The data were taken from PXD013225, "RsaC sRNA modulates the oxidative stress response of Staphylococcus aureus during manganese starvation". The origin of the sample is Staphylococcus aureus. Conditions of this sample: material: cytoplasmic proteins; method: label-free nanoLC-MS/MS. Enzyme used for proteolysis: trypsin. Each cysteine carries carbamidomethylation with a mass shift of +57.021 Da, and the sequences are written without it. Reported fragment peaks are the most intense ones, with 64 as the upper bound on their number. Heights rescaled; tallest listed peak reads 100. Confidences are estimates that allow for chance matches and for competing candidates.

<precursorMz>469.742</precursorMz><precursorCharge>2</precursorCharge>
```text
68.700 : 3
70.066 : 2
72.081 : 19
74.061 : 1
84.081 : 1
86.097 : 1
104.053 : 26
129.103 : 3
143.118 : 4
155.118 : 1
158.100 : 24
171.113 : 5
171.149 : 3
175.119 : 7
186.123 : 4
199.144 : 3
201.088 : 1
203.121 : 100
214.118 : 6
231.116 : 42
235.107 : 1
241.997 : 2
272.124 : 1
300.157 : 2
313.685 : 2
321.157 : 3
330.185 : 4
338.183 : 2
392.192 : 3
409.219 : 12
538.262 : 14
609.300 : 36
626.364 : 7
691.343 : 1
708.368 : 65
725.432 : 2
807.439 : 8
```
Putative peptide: MVVAEAYR
Probability: 99%
Next best: none in contention
Modifications: none
Elemental formula: C41H67N11O12S
Calculated monoisotopic mass: 937.4691 Da
Explained intensity: 86%
Bonds covered: 7 of 7
Protein: Phosphoribosylformylglycinamidine synthase subunit PurL (purL, P65900)
Location: 474-481
Species: Staphylococcus aureus
Order not shown by the fragments: none
Peak annotations: 203.121: a2; 708.368: y6; 231.116: b2; 609.300: y5; 104.053: M immonium; 72.081: V immonium; 538.262: y4; 409.219: y3; 807.439: y7; 175.119: y1; 171.113: int. VA; 330.185: b3; 143.118: int. VA-CO; 321.157: y2-NH3; 171.149: int. VV-CO; 392.192: y3-NH3; 199.144: int. VV; 300.157: int. VAE; 338.183: y2; 272.124: int. AEA; 201.088: int. AE; 691.343: y6-NH3; 235.107: int. AY